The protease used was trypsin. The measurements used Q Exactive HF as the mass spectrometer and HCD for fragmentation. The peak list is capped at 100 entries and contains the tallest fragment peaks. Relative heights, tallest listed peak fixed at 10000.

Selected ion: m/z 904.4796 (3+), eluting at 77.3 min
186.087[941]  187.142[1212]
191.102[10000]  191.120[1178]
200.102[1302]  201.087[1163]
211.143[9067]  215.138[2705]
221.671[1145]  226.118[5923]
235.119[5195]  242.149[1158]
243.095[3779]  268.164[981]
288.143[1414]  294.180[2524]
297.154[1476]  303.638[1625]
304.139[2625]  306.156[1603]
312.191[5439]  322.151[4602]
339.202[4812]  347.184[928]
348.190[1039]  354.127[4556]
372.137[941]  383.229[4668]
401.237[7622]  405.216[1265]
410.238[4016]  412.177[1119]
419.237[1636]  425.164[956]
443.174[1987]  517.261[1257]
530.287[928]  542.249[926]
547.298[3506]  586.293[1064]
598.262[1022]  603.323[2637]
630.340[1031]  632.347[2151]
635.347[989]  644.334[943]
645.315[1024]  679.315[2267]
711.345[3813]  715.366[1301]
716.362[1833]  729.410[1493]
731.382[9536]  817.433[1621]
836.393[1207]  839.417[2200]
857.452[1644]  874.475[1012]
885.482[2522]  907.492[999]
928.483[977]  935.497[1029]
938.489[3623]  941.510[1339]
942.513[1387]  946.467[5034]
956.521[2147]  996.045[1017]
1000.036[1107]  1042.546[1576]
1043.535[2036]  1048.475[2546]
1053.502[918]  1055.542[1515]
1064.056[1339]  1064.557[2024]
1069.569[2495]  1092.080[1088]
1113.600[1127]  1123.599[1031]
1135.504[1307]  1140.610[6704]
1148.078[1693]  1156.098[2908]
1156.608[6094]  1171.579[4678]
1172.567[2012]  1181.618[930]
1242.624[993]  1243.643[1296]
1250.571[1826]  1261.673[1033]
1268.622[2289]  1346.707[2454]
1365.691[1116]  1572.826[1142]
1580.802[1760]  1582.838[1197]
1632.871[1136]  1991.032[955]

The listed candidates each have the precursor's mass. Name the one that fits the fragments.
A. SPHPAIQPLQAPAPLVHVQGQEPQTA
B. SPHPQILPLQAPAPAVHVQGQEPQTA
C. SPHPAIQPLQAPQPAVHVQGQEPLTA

C, namely SPHPAIQPLQAPQPAVHVQGQEPLTA. Ion matches (b and y): 8 for A, 2 for B and 15 for C.

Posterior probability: 99%
Annotation: 191.102 is y2 | 401.237 is y4 | 530.287 is y5 | 715.366 is y7 | 1346.707 is y13 | 942.513 is y18²⁺ | 322.151 is b3 | 603.323 is b6 | 731.382 is b7 | 941.510 is b9 | 1069.569 is b10 | 1140.610 is b11 | 1632.871 is b16 | 885.482 is b17²⁺ | 1156.098 is b22²⁺ | 383.229 is y4-H2O | 304.139 is b3-H2O | 1123.599 is b11-NH3 | 268.164 is internal-PAV | 294.180 is internal-PLT-H2O | 297.154 is internal-QAP | 306.156 is internal-HPA | 312.191 is internal-PLT | 339.202 is internal-IQP | 410.238 is internal-PAIQ | 419.237 is internal-HPAI | 632.347 is internal-PAVHVQ | 635.347 is internal-PLQAPQ | 1156.608 is b22²⁺ isotope